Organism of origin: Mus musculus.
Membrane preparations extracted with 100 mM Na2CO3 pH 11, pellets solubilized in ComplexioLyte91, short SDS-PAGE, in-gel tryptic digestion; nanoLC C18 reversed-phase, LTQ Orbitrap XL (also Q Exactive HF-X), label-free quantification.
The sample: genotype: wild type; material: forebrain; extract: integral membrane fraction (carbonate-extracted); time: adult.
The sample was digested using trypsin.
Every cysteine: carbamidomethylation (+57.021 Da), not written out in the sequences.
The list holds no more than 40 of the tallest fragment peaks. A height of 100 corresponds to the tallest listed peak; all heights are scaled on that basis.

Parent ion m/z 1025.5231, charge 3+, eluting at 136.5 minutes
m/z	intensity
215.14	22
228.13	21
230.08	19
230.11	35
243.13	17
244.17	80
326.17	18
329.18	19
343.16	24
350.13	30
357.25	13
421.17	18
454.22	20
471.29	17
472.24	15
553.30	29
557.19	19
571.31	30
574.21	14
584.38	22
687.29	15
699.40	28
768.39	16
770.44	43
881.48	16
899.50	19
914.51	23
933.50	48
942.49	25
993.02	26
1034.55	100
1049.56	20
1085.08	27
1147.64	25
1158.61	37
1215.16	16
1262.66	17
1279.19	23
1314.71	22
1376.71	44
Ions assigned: y2 244.17, y3 357.25, y4 471.29, y5 584.38, y6 699.40, y7 770.44, y8 933.50, y9 1034.55, y10 1147.64, y11 1262.66, y12 1376.71, b2 243.13, b4 472.24, b5 571.31, b3-H2O 326.17, b4-H2O 454.22, b5-H2O 553.30, b7-H2O 768.39, b8-H2O 881.48, a2 215.14, internal-QV 228.13, internal-ND 230.08, internal-TQ 230.11, internal-TQV 329.18, internal-NDI 343.16
Shortlist:
* EITQVQSLIQDTNDINDITYADLNLPK, probability 99%
Theoretical neutral mass: 3073.5455 Da | Share of listed intensity explained: 69% | Bond coverage: 14 of 26 | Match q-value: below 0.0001
Probable second peptide in the scan: AYDAVQLFALTGPAESKGEITPELLGVMR, charge 3, m/z 1026.21; its peaks: b3 350.13, b4 421.17, y8 914.51, y12 1314.71